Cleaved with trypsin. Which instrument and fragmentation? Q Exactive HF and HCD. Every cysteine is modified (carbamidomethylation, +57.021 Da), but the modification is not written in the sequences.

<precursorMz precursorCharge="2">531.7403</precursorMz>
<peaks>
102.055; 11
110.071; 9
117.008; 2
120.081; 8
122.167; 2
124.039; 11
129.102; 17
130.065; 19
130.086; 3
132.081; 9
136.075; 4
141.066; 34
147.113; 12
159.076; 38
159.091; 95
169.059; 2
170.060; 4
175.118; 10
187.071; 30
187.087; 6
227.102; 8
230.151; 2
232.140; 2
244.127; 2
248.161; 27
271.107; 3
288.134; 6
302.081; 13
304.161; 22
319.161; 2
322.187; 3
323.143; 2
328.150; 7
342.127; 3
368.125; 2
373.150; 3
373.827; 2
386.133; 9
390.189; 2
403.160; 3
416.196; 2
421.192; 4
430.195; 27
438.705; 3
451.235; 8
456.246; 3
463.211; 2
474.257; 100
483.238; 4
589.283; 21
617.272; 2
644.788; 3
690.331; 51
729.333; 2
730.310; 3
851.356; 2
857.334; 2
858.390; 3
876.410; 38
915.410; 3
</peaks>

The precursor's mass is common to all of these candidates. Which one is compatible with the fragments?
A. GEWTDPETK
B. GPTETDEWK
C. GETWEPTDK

Result: A, GEWTDPETK. Ion matches (b and y): 9 for A, 1 for B and 5 for C.

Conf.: near certain, 99%
Fragment assignments:
m/z 102.055: imm. E
m/z 129.102: y1-H2O
m/z 130.086: y1-NH3
m/z 147.113: y1
m/z 159.076: a2
m/z 159.091: imm. W
m/z 169.059: b2-H2O
m/z 187.071: b2
m/z 227.102: int. PE
m/z 230.151: y2-H2O
m/z 248.161: y2
m/z 288.134: int. WT
m/z 328.150: int. PET
m/z 373.150: b3
m/z 403.160: int. WTD
m/z 430.195: y7-NH3++
m/z 438.705: y7++
m/z 456.246: y4-H2O
m/z 474.257: y4
m/z 589.283: y5
m/z 690.331: y6
m/z 876.410: y7